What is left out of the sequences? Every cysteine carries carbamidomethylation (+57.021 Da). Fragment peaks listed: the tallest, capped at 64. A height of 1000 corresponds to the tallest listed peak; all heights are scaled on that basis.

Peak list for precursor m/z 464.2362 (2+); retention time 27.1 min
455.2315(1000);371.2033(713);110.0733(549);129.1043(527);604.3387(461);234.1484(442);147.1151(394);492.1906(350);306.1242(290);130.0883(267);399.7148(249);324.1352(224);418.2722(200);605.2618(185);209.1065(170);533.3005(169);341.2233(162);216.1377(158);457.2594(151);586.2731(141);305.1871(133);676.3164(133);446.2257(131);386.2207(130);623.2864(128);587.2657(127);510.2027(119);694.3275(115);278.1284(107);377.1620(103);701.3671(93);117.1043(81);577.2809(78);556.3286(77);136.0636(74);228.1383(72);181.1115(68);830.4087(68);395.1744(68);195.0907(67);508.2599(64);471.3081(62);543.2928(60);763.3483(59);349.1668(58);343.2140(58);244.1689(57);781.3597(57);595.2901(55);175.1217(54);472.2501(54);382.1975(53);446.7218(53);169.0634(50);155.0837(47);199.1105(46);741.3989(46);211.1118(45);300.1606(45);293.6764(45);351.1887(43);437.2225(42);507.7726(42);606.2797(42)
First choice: EGHADLASK, near certain
Theoretical neutral mass: 926.4458 Da
Precursor error: +13.0 ppm
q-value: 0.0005
Termini: one end was not made by the enzyme
Order taken from the database: none
Explained peaks:
455.2315(1000) <parent-H2O^2>;371.2033(713) <y7^2>;110.0733(549) <immonium H>;129.1043(527) <y1-H2O>;604.3387(461) <y6>;234.1484(442) <y2>;147.1151(394) <y1>;492.1906(350) <b5-H2O>;306.1242(290) <b3-H2O>;130.0883(267) <y1-NH3>;399.7148(249) <y8^2>;324.1352(224) <b3>;418.2722(200) <y4>;605.2618(185) <unassigned>;209.1065(170) <int(HA)>;533.3005(169) <y5>;341.2233(162) <unassigned>;216.1377(158) <y2-H2O>;457.2594(151) <unassigned>;586.2731(141) <unassigned>;305.1871(133) <y3>;676.3164(133) <b7-H2O>;446.2257(131) <unassigned>;386.2207(130) <unassigned>;623.2864(128) <b6>;587.2657(127) <unassigned>;510.2027(119) <b5>;694.3275(115) <b7>;278.1284(107) <unassigned>;377.1620(103) <b4-H2O>;701.3671(93) <unassigned>;117.1043(81) <unassigned>;577.2809(78) <unassigned>;556.3286(77) <unassigned>;136.0636(74) <unassigned>;228.1383(72) <unassigned>;181.1115(68) <int(HA-CO)>;830.4087(68) <unassigned>;395.1744(68) <b4>;195.0907(67) <int(GH)>;508.2599(64) <unassigned>;471.3081(62) <unassigned>;543.2928(60) <unassigned>;763.3483(59) <b8-H2O>;349.1668(58) <unassigned>;343.2140(58) <unassigned>;244.1689(57) <unassigned>;781.3597(57) <b8>;595.2901(55) <a6>;175.1217(54) <unassigned>;472.2501(54) <unassigned>;382.1975(53) <unassigned>;446.7218(53) <unassigned>;169.0634(50) <b2-H2O>;155.0837(47) <unassigned>;199.1105(46) <unassigned>;741.3989(46) <y7>;211.1118(45) <unassigned>;300.1606(45) <int(ADL)>;293.6764(45) <unassigned>;351.1887(43) <unassigned>;437.2225(42) <int(HADL)>;507.7726(42) <unassigned>;606.2797(42) <unassigned>

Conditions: Proteolytic enzyme: trypsin. Spectra were recorded on Q Exactive HF-X using HCD fragmentation.